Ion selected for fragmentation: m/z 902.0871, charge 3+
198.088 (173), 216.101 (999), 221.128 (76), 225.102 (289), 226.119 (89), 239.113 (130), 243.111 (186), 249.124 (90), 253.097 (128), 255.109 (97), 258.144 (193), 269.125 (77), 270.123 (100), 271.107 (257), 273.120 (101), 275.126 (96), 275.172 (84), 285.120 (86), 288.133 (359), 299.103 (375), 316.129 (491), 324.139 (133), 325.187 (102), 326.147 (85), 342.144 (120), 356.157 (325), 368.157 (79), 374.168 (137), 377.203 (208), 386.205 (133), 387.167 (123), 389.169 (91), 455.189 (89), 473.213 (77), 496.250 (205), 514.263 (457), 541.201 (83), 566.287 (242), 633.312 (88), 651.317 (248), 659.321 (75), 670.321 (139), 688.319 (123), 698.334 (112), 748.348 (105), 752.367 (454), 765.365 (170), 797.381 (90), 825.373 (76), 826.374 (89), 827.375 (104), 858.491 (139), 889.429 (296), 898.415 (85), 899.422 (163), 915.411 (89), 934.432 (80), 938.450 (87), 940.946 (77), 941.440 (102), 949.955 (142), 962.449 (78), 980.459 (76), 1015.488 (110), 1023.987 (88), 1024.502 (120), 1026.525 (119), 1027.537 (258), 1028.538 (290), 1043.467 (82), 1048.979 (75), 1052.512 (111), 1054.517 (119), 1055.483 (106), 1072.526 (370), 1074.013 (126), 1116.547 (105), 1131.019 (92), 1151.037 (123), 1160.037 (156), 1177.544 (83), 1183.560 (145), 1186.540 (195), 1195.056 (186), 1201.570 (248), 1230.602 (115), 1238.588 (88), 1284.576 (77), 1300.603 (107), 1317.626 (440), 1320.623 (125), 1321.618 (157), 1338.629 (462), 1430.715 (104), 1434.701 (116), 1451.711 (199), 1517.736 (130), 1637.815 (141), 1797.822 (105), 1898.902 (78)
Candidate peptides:
1. WEAGNTFTC[+57.0215]SVLHEGLHNHHTEK (prob. 0.99)
Modifications: carbamidomethylation on C9 | Elemental formula: C117H170N36O37S | Calculated mass: 2703.2248 Da | Error: +5.4 ppm | Explained intensity: 44% | Bonds covered: 16 of 22 | Neutral mass: 2703.239 Da | Order not shown by the fragments: W1-E2, T6-F7, S10-V11, L16-H17, T21-K23
Interpreted peaks: b(2) (316.129) | y(11) (1338.629) | y(4) (514.263) | y(9) (1072.526) | a(2) (288.133) | y(5) (651.317) | y(10) (1201.570) | y(3) (377.203) | y(4)-H2O (496.250) | y(12) (1451.711) | y(21)-NH3^2+ (1186.540) | y(2)-H2O (258.144) | y(21)^2+ (1195.056) | y(6) (765.365) | y(15)^2+ (899.422) | y(11)-NH3 (1321.618) | y(10)-H2O (1183.560) | y(16)^2+ (949.955) | y(14) (1637.815) | internal-HT (239.113) | y(18)^2+ (1074.013) | y(11)-H2O (1320.623) | y(20)-NH3^2+ (1151.037) | b(3) (387.167) | y(9)-H2O (1054.517) | y(12)-NH3 (1434.701) | y(8) (1015.488) | y(9)-NH3 (1055.483) | y(15) (1797.822) | y(6)-NH3 (748.348) | y(16)-NH3^2+ (941.440) | internal-GNT (273.120) | internal-GNT-H2O (255.109) | internal-HH (275.126) | y(19)^2+ (1131.019) | internal-HNH (389.169) | y(4)-NH3^2+ (249.124) | y(5)-H2O (633.312) | b(5)-NH3 (541.201) | internal-HTE (368.157) | y(16) (1898.902) | y(16)-H2O^2+ (940.946)

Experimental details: Enzyme: trypsin. Instrument and fragmentation method: Q Exactive, HCD.